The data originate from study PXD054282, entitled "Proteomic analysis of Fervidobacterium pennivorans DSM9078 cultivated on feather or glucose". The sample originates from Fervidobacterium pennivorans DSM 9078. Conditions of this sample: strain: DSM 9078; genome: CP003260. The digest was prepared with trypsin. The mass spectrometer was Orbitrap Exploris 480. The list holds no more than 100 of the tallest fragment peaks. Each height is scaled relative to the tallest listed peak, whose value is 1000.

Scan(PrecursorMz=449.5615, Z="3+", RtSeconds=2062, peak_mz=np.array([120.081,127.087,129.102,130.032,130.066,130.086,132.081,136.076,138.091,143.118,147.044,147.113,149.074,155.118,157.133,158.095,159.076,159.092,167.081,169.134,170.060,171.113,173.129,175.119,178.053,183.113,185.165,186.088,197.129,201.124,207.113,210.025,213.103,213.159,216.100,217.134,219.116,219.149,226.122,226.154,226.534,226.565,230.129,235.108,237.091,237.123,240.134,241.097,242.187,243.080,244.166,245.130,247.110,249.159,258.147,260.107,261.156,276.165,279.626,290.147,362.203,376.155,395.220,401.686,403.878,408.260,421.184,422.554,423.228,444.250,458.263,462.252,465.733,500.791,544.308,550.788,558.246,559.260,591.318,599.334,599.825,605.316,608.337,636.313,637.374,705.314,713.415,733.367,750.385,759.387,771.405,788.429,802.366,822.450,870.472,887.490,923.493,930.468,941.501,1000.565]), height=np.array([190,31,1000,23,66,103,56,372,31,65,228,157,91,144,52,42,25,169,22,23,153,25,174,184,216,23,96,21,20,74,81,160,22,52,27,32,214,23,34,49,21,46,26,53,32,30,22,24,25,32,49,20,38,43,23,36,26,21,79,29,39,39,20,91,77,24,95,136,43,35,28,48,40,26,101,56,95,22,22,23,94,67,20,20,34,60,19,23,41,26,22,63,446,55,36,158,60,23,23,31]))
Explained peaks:
mz,ion
175.119,y1
290.147,y2
421.184,y3
558.246,y4
279.626,y4^2
705.314,y5
802.366,y6
401.686,y6^2
930.468,y7
465.733,y7^2
550.788,y9^2
247.110,b2
395.220,b7^2
158.095,y1-17
591.318,y10-18^2
183.113,b2-64
240.134,b3-64
219.116,a2
120.081,F immonium
Shortlist:
- M[Oxidation]VGLKPFHMDR, 0.99
Modifications: oxidation on M1
Chemical formula: C59H95N17O15S2
Mass error: -0.6 ppm
Share of listed intensity explained: 23%
Cleavages seen: 8 of 10
From protein: Oligopeptide/dipeptide ABC transporter, ATP-binding protein (Ferpe_1836, H9UEE4)
Residues: 145-155
Protein's organism: Fervidobacterium pennivorans
Observed mass: 1345.663 Da
Residues whose order the peaks leave open: M1-V2, G3-L4